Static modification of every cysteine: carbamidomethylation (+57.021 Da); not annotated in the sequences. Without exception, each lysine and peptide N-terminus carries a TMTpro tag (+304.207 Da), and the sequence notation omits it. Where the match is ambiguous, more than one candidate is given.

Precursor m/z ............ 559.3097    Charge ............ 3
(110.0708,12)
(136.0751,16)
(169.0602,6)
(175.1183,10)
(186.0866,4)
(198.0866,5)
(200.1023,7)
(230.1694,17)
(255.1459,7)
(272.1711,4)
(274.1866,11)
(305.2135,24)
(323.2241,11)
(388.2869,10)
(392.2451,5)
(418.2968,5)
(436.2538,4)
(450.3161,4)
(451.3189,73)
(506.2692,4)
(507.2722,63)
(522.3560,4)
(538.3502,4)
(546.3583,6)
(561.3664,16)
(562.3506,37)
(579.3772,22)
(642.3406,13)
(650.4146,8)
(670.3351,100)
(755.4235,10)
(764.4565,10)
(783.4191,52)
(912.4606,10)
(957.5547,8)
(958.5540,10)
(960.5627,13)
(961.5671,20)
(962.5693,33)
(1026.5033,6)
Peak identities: Y immonium (136.0751), internal-GGA (186.0866), internal-AQ (200.1023), cleaved tag (305.2135), b1 (392.2451), y1 (451.3189), b2 (507.2722), y2-H2O (561.3664), y2-NH3 (562.3506), y2 (579.3772), a3 (642.3406), y3 (650.4146), b3 (670.3351), a4 (755.4235), y5 (764.4565), b4 (783.4191), b5 (912.4606), b7 (1026.5033)
Peptide call: SDYLEGGAQK (0.99)
Modified residues: only the fixed ones
Calculated mass: 1674.9074 Da
Mass error: -0.1 ppm
Intensity explained: 69%
Protein match: Fin bud initiation factor homolog (Fibin, Q9CQS3)
Observed mass: 1674.907 Da
Order not shown by the fragments: none

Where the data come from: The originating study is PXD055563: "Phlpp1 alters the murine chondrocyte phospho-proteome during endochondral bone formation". The specimen is from Mus musculus. The sample: material: chondrocytes; extract: total protein (unenriched); fraction: 11. Digestion was done with trypsin. Acquired on Orbitrap Fusion Lumos.